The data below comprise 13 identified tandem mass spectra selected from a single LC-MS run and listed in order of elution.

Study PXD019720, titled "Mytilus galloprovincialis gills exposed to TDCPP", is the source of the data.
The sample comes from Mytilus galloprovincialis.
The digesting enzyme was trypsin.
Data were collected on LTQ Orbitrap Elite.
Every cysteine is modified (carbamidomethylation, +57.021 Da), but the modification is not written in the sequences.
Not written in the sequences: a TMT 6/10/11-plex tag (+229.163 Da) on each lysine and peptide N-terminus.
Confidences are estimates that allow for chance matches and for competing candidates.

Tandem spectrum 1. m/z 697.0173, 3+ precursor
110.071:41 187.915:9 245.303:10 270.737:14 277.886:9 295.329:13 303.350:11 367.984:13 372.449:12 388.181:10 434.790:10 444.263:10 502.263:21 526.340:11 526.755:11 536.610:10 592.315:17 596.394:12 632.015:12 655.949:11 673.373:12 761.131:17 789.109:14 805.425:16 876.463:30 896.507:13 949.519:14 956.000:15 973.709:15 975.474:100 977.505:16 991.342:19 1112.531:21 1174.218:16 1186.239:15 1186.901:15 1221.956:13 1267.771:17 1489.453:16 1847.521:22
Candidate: SSTSVNATHGSVTEPTER
Posterior probability: 90%
Other contenders: none
Explained intensity: 44%
Protein match: Spermatogenesis-associated protein 7 (MGAL_10B087240, A0A8B6D7A4)
Organism: Mytilus galloprovincialis
Matched peaks:
mz,ion
110.071,imm H
388.181,y3-NH3
502.263,y4
592.315,b4
673.373,b5-H2O
805.425,b6
876.463,b7
949.519,a8
975.474,y9
977.505,b8
1112.531,y10

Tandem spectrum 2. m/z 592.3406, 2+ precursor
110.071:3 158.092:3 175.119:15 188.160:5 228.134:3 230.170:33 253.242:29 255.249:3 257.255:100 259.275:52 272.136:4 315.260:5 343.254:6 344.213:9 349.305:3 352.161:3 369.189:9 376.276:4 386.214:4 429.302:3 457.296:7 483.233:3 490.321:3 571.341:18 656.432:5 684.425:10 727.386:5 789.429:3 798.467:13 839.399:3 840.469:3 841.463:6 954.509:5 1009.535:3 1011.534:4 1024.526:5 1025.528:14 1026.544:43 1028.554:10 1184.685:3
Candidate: NLNLNPNR
Posterior probability: 99%
Other contenders: none
Explained intensity: 31%
Protein match: Uncharacterized protein (MGAL_10B060904, A0A8B6ECQ5)
Organism: Mytilus galloprovincialis
Matched peaks:
mz,ion
158.092,y1-NH3
175.119,y1
230.170,intact tag
272.136,y2-NH3
344.213,b1
369.189,y3-NH3
386.214,y3
429.302,a2
457.296,b2
483.233,y4-NH3
571.341,b3
656.432,a4
684.425,b4
727.386,y6
798.467,b5
840.469,y7

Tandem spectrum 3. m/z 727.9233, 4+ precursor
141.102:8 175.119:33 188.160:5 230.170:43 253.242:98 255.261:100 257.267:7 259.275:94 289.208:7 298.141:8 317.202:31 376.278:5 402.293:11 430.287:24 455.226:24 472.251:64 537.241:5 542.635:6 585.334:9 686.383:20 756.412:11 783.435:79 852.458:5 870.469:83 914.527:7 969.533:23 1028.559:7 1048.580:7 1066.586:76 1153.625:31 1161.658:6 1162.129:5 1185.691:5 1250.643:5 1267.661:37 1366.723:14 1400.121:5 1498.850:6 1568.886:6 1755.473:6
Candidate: SIPAKDDKVNSPVSPTIPAER
Posterior probability: 99%
Other contenders: none
Explained intensity: 63%
Protein match: Lymphocyte cytosolic protein 2 (MGAL_10B042320, A0A8B6F2K2)
Organism: Mytilus galloprovincialis
Matched peaks:
mz,ion
175.119,y1
230.170,intact tag
289.208,a1
298.141,int PAE
317.202,b1
402.293,a2
430.287,b2
455.226,y4-NH3
472.251,y4
585.334,y5
686.383,y6
756.412,int PAKDD
783.435,y7
852.458,y8-H2O
870.469,y8
969.533,y9
1048.580,y10-H2O
1066.586,y10
1153.625,y11
1185.691,b7
1250.643,y12-NH3
1267.661,y12
1366.723,y13

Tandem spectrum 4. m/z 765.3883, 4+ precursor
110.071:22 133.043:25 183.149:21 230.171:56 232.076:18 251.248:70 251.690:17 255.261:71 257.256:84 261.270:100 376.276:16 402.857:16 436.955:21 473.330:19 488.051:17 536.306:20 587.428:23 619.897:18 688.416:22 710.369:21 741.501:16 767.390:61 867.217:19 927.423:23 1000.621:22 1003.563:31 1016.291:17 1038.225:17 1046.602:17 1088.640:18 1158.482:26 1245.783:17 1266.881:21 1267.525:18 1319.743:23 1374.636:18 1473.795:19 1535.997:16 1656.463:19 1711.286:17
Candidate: KPGTM(+15.99)DTLPSSTPLCACGSSCK
Posterior probability: 90%
Other contenders: none
Explained intensity: 26%
Matched peaks:
mz,ion
133.043,imm C(cam)
230.171,intact tag
376.276,y1
536.306,y2
587.428,b1
710.369,y4
741.501,b3
767.390,y5
927.423,y6
1158.482,y8

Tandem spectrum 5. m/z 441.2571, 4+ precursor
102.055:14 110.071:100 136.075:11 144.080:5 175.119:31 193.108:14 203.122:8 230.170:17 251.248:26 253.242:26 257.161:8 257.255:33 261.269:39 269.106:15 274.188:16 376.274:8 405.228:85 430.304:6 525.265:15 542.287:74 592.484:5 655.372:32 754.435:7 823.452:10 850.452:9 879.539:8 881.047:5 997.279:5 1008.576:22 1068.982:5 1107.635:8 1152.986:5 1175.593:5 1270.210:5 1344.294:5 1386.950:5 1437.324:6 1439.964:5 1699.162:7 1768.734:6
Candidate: KYEEVLHMVR
Posterior probability: 99%
Other contenders: none
Explained intensity: 65%
Protein match: Coatomer subunit alpha (MGAL_10B085042, A0A8B6EAM9)
Organism: Mytilus galloprovincialis
Matched peaks:
mz,ion
102.055,imm E
110.071,imm H
136.075,imm Y
175.119,y1
230.170,intact tag
257.161,y2-NH3
269.106,int HM
274.188,y2
405.228,y3
525.265,y4-NH3
542.287,y4
655.372,y5
754.435,y6
879.539,b3
1008.576,b4
1107.635,b5
1175.593,y9

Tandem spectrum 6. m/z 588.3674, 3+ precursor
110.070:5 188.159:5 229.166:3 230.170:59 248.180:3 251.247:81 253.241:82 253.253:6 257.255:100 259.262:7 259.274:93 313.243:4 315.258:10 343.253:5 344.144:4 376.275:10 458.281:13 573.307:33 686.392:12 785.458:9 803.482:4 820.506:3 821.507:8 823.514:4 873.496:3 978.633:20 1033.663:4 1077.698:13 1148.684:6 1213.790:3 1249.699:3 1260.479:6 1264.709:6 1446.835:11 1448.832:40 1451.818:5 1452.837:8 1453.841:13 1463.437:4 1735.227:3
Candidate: IDDIVSGTKK
Posterior probability: 99%
Other contenders: none
Explained intensity: 26%
Protein match: T-complex protein 1 subunit gamma (MGAL_10B045518, A0A8B6E7D7)
Organism: Mytilus galloprovincialis
Matched peaks:
mz,ion
230.170,intact tag
315.258,a1
343.253,b1
376.275,y1
458.281,b2
573.307,b3
686.392,b4
785.458,b5
978.633,y5
1077.698,y6

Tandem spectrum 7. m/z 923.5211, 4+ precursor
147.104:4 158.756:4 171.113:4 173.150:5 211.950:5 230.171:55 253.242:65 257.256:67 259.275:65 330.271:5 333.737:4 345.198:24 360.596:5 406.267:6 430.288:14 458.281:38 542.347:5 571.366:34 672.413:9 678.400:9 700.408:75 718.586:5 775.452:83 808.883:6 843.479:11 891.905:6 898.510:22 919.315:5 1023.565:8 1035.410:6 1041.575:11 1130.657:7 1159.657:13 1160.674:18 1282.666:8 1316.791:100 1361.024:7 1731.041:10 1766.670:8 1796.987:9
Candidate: DIIEPTPSAETKPSYTSVPSKPSGTGK
Posterior probability: 90%
Other contenders: none
Explained intensity: 58%
Protein match: Coatomer subunit delta (MGAL_10B042941, A0A8B6E248)
Organism: Mytilus galloprovincialis
Matched peaks:
mz,ion
230.171,intact tag
345.198,b1
430.288,a2
458.281,b2
542.347,int KPS
571.366,b3
672.413,a4
678.400,y5
700.408,b4
775.452,y6
843.479,int PSAETK
898.510,b6
1282.666,b10
1316.791,y9

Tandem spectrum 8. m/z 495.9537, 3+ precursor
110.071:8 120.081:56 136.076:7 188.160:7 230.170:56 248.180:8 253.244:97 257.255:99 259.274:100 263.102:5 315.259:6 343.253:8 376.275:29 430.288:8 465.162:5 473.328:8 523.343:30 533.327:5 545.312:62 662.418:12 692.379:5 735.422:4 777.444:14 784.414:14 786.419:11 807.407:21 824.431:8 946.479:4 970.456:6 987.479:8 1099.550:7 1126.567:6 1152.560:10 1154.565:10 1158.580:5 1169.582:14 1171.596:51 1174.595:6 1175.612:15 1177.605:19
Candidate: LSDFDRFK
Posterior probability: 99%
Other contenders: none
Explained intensity: 38%
Protein match: Large ribosomal subunit protein eL14 (MGAL_10B086281, A0A8B6G756)
Organism: Mytilus galloprovincialis
Matched peaks:
mz,ion
120.081,imm F
230.170,intact tag
315.259,a1
343.253,b1
376.275,y1
430.288,b2
465.162,int SDFD
523.343,y2
545.312,b3
662.418,y3-NH3
692.379,b4
777.444,y4-NH3
807.407,b5
946.479,b6-NH3
1126.567,y7-NH3

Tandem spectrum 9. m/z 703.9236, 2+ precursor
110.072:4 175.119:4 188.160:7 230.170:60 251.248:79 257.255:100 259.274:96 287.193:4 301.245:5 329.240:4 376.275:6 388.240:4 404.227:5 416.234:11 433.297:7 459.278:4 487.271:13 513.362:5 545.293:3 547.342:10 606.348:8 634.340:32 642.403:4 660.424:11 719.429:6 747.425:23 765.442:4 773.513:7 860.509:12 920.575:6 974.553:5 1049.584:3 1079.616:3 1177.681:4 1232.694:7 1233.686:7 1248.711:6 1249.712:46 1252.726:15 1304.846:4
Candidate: GEAFILNGK
Posterior probability: 99%
Other contenders: none
Explained intensity: 36%
Protein match: UspA domain-containing protein (MGAL_10B067044, A0A8B6GA85)
Organism: Mytilus galloprovincialis
Matched peaks:
mz,ion
230.170,intact tag
287.193,b1
376.275,y1
388.240,a2
416.234,b2
433.297,y2
459.278,a3
487.271,b3
547.342,y3
606.348,a4
634.340,b4
660.424,y4
719.429,a5
747.425,b5
773.513,y5
860.509,b6
920.575,y6
974.553,b7

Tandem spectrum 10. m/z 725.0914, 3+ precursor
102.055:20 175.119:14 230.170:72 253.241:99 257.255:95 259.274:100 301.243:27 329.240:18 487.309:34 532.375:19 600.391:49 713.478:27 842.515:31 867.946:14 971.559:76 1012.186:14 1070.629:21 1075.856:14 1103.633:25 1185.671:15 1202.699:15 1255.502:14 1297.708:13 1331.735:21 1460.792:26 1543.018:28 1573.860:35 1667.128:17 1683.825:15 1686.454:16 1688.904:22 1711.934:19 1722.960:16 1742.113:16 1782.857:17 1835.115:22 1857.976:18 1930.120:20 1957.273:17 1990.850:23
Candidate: VASILEEVQSLQDKR
Posterior probability: 99%
Other contenders: none
Explained intensity: 46%
Protein match: Dolichyl-diphosphooligosaccharide--protein glycosyltransferase subunit 1 (MGAL_10B066712, A0A8B6DCU4)
Organism: Mytilus galloprovincialis
Matched peaks:
mz,ion
102.055,imm E
175.119,y1
230.170,intact tag
301.243,a1
329.240,b1
487.309,b3
532.375,y2
600.391,b4
713.478,b5
842.515,b6
971.559,b7
1070.629,b8
1103.633,y7
1185.671,y8-NH3
1202.699,y8
1331.735,y9
1460.792,y10
1573.860,y11

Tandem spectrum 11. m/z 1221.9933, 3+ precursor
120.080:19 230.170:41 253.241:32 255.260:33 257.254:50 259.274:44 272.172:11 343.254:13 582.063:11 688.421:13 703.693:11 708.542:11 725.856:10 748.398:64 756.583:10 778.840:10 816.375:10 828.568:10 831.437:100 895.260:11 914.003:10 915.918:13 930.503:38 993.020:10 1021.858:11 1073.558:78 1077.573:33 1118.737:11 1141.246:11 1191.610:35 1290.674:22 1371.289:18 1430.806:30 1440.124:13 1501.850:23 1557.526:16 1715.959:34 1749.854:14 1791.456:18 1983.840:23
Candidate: LSGTGADVFNVNADTGSITLAKPLDFEVTPR
Posterior probability: 90%
Other contenders: none
Explained intensity: 55%
Protein match: Cadherin domain-containing protein (MGAL_10B071601, A0A8B6GW69)
Organism: Mytilus galloprovincialis
Matched peaks:
mz,ion
120.080,imm F
230.170,intact tag
272.172,y2
343.254,b1
748.398,y6
831.437,b7
930.503,b8
1073.558,y9
1077.573,b9
1191.610,b10
1290.674,b11
1430.806,y10
1501.850,y11
1715.959,y13

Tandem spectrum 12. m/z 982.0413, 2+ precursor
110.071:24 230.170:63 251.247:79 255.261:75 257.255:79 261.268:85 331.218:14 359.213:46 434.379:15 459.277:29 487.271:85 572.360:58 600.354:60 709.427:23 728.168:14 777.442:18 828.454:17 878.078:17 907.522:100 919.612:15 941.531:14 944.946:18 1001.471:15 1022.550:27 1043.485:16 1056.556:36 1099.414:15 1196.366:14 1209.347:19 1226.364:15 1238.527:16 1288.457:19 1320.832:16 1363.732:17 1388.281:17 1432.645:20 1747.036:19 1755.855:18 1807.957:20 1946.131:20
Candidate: EQLPMIDPTWFK
Posterior probability: 99%
Other contenders: none
Explained intensity: 46%
Protein match: Uncharacterized protein (MGAL_10B045587, A0A8B6D2K8)
Organism: Mytilus galloprovincialis
Matched peaks:
mz,ion
230.170,intact tag
331.218,a1
359.213,b1
459.277,a2
487.271,b2
572.360,a3
600.354,b3
709.427,y3
828.454,b5
907.522,y5
941.531,b6
1022.550,y6
1056.556,b7
1363.732,y9

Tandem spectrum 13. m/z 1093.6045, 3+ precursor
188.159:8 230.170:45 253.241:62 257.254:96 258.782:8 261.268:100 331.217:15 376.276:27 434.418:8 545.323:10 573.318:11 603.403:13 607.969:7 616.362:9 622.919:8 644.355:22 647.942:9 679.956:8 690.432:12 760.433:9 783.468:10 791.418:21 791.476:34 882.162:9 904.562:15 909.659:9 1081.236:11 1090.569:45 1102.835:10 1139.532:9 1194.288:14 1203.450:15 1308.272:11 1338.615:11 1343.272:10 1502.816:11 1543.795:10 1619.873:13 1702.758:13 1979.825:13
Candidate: TQNAFLADVKDVAENNWITSNLK
Posterior probability: 90%
Other contenders: none
Explained intensity: 36%
Protein match: C-type lectin domain-containing protein (MGAL_10B066371, A0A8B6DQ42)
Organism: Mytilus galloprovincialis
Matched peaks:
mz,ion
230.170,intact tag
331.217,b1
376.276,y1
545.323,a3
573.318,b3
603.403,y3
616.362,a4
644.355,b4
690.432,y4
791.418,b5
791.476,y5
904.562,y6
1090.569,b8